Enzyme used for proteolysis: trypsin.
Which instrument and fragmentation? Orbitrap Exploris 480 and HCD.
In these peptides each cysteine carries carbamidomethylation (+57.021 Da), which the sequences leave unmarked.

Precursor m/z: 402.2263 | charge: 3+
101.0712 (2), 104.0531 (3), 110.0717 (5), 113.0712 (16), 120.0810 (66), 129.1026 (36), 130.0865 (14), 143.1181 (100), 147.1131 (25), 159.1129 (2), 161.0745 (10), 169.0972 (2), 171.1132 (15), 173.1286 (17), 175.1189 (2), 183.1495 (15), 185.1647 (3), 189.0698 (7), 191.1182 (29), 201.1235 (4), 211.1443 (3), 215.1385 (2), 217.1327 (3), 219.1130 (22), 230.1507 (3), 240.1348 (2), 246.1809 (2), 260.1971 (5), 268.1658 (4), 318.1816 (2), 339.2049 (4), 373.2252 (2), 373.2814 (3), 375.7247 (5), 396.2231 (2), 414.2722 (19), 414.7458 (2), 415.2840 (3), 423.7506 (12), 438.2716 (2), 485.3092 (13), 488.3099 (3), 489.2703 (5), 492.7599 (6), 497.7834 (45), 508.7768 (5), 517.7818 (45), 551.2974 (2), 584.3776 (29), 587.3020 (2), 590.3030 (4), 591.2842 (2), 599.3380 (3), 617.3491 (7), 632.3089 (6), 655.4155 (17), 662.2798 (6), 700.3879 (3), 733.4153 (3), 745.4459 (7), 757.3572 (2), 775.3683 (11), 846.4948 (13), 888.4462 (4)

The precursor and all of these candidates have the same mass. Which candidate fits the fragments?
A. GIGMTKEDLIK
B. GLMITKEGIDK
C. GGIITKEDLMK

A, i.e. GIGMTKEDLIK.

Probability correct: 99%
Fragment matches:
- 104.0531: M immonium
- 129.1026: y1-H2O
- 130.0865: y1-NH3
- 143.1181: a2
- 147.1131: y1
- 171.1132: b2
- 260.1971: y2
- 373.2252: y6++
- 373.2814: y3
- 396.2231: precursor-H2O+++
- 414.7458: y7-H2O++
- 423.7506: y7++
- 488.3099: y4
- 489.2703: y8++
- 508.7768: y9-H2O++
- 517.7818: y9++
- 599.3380: y5-H2O
- 617.3491: y5
- 745.4459: y6
- 846.4948: y7